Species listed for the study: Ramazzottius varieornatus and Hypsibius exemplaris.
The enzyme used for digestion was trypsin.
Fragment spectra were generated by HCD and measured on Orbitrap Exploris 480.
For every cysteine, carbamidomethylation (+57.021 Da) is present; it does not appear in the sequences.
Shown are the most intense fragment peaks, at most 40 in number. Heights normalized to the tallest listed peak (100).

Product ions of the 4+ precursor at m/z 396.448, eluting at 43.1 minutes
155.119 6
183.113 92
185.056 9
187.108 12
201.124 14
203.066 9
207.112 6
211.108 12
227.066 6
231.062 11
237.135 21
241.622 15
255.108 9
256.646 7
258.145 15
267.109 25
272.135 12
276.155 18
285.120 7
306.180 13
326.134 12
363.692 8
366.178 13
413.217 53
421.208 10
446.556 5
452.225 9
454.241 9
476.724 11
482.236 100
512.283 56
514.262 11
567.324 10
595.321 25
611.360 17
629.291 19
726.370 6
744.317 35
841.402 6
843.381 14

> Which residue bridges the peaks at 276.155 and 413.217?
Between the peaks lies a gap of 137.062, matching histidine (H), for which the residue mass is 137.059.

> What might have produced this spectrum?
EVDRLEDDVVHEK
Match confidence: almost certain

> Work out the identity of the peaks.
- a2, 201.124
- internal DD-CO, 203.066
- y3++, 207.112
- b2-H2O, 211.108
- internal DD, 231.062
- internal VH, 237.135
- b4-H2O++, 241.622
- y4++, 256.646
- y2-H2O, 258.145
- internal HE, 267.109
- internal DR, 272.135
- y2, 276.155
- y5++, 306.180
- b3-H2O, 326.134
- y6++, 363.692
- internal VHE, 366.178
- y3, 413.217
- y7++, 421.208
- y11+++, 452.225
- y8-H2O++, 476.724
- b4-H2O, 482.236
- y4, 512.283
- internal DRLE, 514.262
- b5-H2O, 595.321
- y5, 611.360
- y6, 726.370
- y7, 841.402

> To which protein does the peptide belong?
Tropomyosin (BV898_10871, A0A1W0WIG1, Hypsibius exemplaris), residues 219 to 231; number of other genes with the same peptide: 1.

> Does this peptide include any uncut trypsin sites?
1 missed: after R4.

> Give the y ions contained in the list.
y2, y3, y4, y5, y6, y7 and y11.